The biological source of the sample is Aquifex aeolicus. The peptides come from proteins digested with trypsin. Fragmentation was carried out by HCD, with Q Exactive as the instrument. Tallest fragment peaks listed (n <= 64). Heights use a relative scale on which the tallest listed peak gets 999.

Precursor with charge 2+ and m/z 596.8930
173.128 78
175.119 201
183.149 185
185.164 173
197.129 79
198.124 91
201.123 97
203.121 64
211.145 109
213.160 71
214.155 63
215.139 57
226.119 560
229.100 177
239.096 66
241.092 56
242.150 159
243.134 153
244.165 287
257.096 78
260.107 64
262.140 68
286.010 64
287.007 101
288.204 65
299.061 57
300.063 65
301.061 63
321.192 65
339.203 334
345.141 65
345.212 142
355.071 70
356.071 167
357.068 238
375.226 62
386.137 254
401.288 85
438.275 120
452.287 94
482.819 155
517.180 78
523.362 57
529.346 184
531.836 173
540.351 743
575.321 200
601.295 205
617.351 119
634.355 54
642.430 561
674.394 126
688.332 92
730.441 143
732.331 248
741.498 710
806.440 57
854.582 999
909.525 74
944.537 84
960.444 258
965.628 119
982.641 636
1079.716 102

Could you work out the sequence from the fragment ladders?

The precursor's neutral mass is 1191.771 Da, given m/z 596.8930 and charge 2+.

y ladder, starting at 19.018 for water plus a proton, read from the C-terminus:
y1 175.119: +156.101 = R
y2 288.204: +113.085 = L/I
y3 401.288: +113.084 = L/I
y4 529.346: +128.058 = Q
y5 642.430: +113.084 = L/I
y6 741.498: +99.068 = V
y7 854.582: +113.084 = L/I
y8 982.641: +128.059 = Q
Beyond the last y ion, up to the whole peptide (MH+): 210.14 = tentatively L/I + P, order unknown

b ladder, starting at 1.007 for a proton, read from the N-terminus:
b2 211.145: +210.138 = tentatively L/I + P, order unknown
b3 339.203: +128.058 = Q
b4 452.287: +113.084 = L/I

These singly charged ions give only part of the sequence: <210.138>QLVLQLLR. Any L could be I.

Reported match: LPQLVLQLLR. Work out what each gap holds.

Gap 210.138 -> LP (210.137)
The whole peptide comes to 1191.770 Da, against 1191.771 measured.

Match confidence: secure, 99%
Peaks accounted for: 175.119 [y_1] | 183.149 [a_2] | 185.164 [int(LV-CO)] | 198.124 [int(PQ-CO)] | 211.145 [b_2] | 213.160 [int(LV)] | 214.155 [int(QL-CO)] | 226.119 [int(PQ)] | 242.150 [int(QL)] | 288.204 [y_2] | 321.192 [b_3-H2O] | 339.203 [b_3] | 401.288 [y_3] | 438.275 [int(PQLV)] | 452.287 [b_4] | 529.346 [y_4] | 531.836 [y_9-NH3++] | 540.351 [y_9++] | 642.430 [y_5] | 741.498 [y_6] | 854.582 [y_7] | 982.641 [y_8]